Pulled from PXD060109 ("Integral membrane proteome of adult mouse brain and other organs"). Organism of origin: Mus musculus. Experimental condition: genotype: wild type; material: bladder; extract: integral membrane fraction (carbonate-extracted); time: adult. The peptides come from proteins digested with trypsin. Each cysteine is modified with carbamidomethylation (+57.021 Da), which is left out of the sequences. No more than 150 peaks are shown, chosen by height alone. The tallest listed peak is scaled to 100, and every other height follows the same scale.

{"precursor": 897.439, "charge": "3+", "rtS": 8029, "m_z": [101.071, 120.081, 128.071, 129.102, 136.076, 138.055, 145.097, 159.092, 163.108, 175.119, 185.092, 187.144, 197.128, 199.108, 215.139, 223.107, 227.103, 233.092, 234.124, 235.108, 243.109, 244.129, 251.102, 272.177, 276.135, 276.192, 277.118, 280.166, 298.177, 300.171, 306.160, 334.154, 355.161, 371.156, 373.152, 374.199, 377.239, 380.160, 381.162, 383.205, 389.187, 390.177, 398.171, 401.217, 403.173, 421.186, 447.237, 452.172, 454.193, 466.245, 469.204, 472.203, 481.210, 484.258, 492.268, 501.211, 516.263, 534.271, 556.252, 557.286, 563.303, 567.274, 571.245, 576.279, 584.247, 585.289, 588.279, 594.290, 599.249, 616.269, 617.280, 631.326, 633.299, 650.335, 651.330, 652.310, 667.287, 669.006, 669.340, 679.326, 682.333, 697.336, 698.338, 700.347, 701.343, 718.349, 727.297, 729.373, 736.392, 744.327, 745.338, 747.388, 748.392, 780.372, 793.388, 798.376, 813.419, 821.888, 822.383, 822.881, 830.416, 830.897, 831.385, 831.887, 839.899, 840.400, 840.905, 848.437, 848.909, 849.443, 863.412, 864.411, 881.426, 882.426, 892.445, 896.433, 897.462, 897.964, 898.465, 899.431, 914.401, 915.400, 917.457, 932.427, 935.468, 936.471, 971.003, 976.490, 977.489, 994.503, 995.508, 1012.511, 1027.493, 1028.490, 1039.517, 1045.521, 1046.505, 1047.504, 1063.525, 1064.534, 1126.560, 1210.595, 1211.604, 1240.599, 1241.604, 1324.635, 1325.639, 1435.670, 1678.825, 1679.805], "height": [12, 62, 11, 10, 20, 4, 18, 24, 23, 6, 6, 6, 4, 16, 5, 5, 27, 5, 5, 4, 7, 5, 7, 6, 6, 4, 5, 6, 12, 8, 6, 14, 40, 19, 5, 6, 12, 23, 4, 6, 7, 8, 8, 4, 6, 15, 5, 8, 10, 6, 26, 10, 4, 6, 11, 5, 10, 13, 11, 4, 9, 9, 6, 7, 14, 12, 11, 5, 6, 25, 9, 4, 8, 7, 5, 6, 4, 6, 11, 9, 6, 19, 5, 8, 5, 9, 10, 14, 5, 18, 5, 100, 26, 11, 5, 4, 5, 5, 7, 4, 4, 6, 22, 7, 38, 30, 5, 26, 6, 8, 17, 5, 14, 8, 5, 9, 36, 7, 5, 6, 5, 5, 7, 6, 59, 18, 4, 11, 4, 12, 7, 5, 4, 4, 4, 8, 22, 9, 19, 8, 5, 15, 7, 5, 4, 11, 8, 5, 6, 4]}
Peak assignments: none
Rank 1: no reliable match
Neutral mass: 2689.295 Da